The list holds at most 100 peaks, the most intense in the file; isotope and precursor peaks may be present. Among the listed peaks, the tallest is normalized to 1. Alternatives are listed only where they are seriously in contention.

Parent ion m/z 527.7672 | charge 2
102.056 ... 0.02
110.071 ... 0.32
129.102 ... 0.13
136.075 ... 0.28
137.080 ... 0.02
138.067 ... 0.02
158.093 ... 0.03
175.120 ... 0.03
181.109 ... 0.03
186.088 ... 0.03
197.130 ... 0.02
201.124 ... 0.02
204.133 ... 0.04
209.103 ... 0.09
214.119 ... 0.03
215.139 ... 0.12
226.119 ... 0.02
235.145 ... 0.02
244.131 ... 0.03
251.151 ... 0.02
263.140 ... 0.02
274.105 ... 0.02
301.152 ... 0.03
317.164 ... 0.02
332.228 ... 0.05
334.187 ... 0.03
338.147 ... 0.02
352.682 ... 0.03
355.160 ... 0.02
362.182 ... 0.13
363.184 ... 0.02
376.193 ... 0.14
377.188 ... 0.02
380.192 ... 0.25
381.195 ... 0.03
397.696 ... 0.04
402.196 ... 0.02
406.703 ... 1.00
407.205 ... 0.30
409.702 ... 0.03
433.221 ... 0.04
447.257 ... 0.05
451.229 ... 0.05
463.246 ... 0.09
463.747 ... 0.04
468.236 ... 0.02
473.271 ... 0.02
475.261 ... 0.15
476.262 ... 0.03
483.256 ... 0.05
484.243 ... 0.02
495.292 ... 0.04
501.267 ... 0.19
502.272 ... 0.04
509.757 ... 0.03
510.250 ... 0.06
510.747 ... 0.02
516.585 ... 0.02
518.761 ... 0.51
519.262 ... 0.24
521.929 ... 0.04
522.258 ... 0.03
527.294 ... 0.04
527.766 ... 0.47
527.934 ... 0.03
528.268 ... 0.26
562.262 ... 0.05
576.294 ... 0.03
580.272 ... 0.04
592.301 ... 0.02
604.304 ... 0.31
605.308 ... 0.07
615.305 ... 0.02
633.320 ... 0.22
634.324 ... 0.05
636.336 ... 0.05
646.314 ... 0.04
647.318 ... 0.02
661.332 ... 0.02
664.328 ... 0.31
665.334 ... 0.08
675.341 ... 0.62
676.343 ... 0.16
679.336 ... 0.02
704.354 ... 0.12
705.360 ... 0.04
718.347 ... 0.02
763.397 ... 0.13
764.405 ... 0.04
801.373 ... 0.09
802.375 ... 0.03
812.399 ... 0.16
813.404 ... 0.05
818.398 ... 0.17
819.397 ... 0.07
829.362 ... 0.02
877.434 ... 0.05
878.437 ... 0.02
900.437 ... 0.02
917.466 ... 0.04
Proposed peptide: ELHAEVGGSR
Conf.: secure, 99%
Mass error: -0.4 ppm
Matched intensity: 65%
Bonds covered: 7 of 9
Precursor neutral mass: 1053.520 Da
Residues the ladder does not order: G7-S9
Peak labels:
- y1 +R, 175.120
- y4 +GGS, 376.193
- y5 +V, 475.261
- y6 +E, 604.304
- y7 +A, 675.341
- y8 +H, 812.399
- y8^2+, 406.703
- y9^2+ +L, 463.246
- b3 +ELH, 380.192
- b4 +A, 451.229
- b5 +E, 580.272
- b6 +V, 679.336
- y1-17, 158.093
- y8-18^2+, 397.696
- b3-18, 362.182
- b4-18, 433.221
- b5-18, 562.262
- b6-18, 661.332
- b7-18, 718.347
- a1, 102.056
- a2, 215.139
- p-18^2+, 518.761
- p^2+, 527.766
- internal HA-28, 181.109
- internal HA, 209.103
- internal VGG, 214.119
- internal LH, 251.151
- internal HAE, 338.147
- imm. H, 110.071
- b3-18 13C, 363.184
- b3 13C, 381.195
- y8^2+ 13C, 407.205
- y9^2+ 13C, 463.747
- y5 13C, 476.262
- p-18^2+ 13C, 519.262
- p^2+ 13C, 528.268
- y6 13C, 605.308
- y7 13C, 676.343
- y8 13C, 813.404
Probable co-eluting peptide: KGDTVYVNAGEDKGK/3 at m/z 527.60, with y2 204.133, b3 301.152, y3 332.228, b4 402.196, y4 447.257, b5 501.267, y5 576.294, y6 633.320, b6 664.328, y7 704.354, b7 763.397, y8 818.398, b8 877.434, y9 917.466

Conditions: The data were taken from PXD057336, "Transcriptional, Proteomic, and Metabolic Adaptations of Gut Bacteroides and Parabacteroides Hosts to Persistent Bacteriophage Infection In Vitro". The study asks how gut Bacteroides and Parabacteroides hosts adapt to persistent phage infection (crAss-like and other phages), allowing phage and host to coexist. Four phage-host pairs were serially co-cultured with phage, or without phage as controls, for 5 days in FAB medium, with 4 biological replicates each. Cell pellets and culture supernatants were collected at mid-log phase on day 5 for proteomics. Proteolysis: trypsin. Data were collected with HCD fragmentation on Orbitrap Exploris 480.